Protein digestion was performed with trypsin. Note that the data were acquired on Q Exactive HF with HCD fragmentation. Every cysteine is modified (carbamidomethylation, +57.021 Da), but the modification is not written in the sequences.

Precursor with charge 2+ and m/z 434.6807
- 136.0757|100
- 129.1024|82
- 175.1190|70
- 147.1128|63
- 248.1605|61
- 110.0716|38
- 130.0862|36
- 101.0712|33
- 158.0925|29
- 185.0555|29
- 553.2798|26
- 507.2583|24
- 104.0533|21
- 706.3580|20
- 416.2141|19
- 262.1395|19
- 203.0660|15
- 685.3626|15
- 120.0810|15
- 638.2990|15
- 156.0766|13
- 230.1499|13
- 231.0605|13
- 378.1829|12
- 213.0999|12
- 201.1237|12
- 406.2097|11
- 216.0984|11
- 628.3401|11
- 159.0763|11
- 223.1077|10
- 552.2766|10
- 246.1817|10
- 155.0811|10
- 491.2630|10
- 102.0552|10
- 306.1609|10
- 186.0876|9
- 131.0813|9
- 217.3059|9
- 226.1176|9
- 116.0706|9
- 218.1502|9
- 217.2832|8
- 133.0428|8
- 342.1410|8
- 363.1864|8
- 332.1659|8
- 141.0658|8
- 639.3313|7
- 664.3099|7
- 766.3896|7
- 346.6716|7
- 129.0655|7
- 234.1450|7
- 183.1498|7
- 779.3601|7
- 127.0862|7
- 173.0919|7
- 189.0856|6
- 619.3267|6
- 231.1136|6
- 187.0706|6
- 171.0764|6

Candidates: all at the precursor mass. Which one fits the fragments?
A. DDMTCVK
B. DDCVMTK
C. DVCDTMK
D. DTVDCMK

(A)
Looking at matched b and y ions, we get 6 for A, 4 for B, 1 for C and 1 for D.

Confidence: 99%
Marked peaks: immonium M (104.0533); y1-H2O (129.1024); y1-NH3 (130.0862); immonium C(cam) (133.0428); y1 (147.1128); a2 (203.0660); b2 (231.0605); y2 (246.1817); y3 (406.2097); y4 (507.2583); y5 (638.2990)
Likely interfering peptide: YSQICAK/2 at m/z 435.21, with y2 (218.1502); y3 (378.1829); y4 (491.2630); y5 (619.3267); y6 (706.3580)